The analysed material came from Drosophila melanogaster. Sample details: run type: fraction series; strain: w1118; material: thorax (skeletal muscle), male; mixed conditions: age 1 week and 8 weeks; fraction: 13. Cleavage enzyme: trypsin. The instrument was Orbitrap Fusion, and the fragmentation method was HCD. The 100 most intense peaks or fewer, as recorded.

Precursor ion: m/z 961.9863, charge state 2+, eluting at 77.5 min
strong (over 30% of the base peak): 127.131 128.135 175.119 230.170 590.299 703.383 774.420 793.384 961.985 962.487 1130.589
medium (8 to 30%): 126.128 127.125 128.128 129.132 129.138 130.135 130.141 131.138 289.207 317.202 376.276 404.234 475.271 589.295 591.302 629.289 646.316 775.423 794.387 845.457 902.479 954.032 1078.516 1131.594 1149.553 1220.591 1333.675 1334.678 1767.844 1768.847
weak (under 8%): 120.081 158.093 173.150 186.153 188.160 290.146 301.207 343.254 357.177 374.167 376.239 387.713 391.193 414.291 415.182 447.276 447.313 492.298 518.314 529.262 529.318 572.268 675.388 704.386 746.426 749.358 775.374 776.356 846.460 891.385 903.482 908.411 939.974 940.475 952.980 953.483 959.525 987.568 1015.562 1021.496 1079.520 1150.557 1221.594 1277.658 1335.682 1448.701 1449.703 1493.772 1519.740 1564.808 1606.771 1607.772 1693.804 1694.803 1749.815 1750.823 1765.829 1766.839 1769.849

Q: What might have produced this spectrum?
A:
  [TMT6plex]-SSADLAAGLDFGPTTDR | 0.99

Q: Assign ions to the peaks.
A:
| m/z | ion |
|---|---|
| 175.119 | y1 |
| 290.146 | y2 |
| 391.193 | y3 |
| 589.295 | y5 |
| 646.316 | y6 |
| 793.384 | y7 |
| 908.411 | y8 |
| 1021.496 | y9 |
| 1078.516 | y10 |
| 1149.553 | y11 |
| 1220.591 | y12 |
| 1333.675 | y13 |
| 1448.701 | y14 |
| 1519.740 | y15 |
| 1606.771 | y16 |
| 317.202 | b1 |
| 404.234 | b2 |
| 475.271 | b3 |
| 590.299 | b4 |
| 703.383 | b5 |
| 774.420 | b6 |
| 845.457 | b7 |
| 902.479 | b8 |
| 1015.562 | b9 |
| 1130.589 | b10 |
| 1277.658 | b11 |
| 158.093 | y1-NH3 |
| 374.167 | y3-NH3 |
| 572.268 | y5-NH3 |
| 629.289 | y6-NH3 |
| 775.374 | y7-H2O |
| 776.356 | y7-NH3 |
| 891.385 | y8-NH3 |
| 289.207 | a1 |
| 376.239 | a2 |
| 447.276 | a3 |
| 675.388 | a5 |
| 746.426 | a6 |
| 987.568 | a9 |
| 952.980 | precursor-H2O^2+ |
| 961.985 | precursor^2+ |
| 357.177 | AGLD internal |
| 415.182 | PTTD internal |
| 120.081 | immonium F |
| 230.170 | whole tag |
| 126.128 | reporter ion |
| 127.125 | reporter ion |
| 127.131 | reporter ion |
| 128.128 | reporter ion |
| 128.135 | reporter ion |
| 129.132 | reporter ion |
| 129.138 | reporter ion |
| 130.135 | reporter ion |
| 130.141 | reporter ion |
| 131.138 | reporter ion |
| 591.302 | b4 iso1 |
| 704.386 | b5 iso1 |
| 775.423 | b6 iso1 |
| 794.387 | y7 iso1 |
| 846.460 | b7 iso1 |
| 903.482 | b8 iso1 |
| 953.483 | precursor-H2O^2+ iso1 |
| 962.487 | precursor^2+ iso1 |
| 1079.520 | y10 iso1 |
| 1131.594 | b10 iso1 |
| 1150.557 | y11 iso1 |
| 1221.594 | y12 iso1 |
| 1334.678 | y13 iso1 |
| 1335.682 | y13 iso2 |
| 1449.703 | y14 iso1 |
| 1607.772 | y16 iso1 |

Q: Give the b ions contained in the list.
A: b1, b2, b3, b4, b5, b6, b7, b8, b9, b10 and b11.

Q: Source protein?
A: tyrosinase (Q27598), residues 460 to 476 (other genes whose proteins hold it: 1).

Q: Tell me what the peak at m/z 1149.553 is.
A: Ion: y11. m/z: 1149.553. Corresponds to the last 11 residues (AGLDFGPTTDR), charge 1+.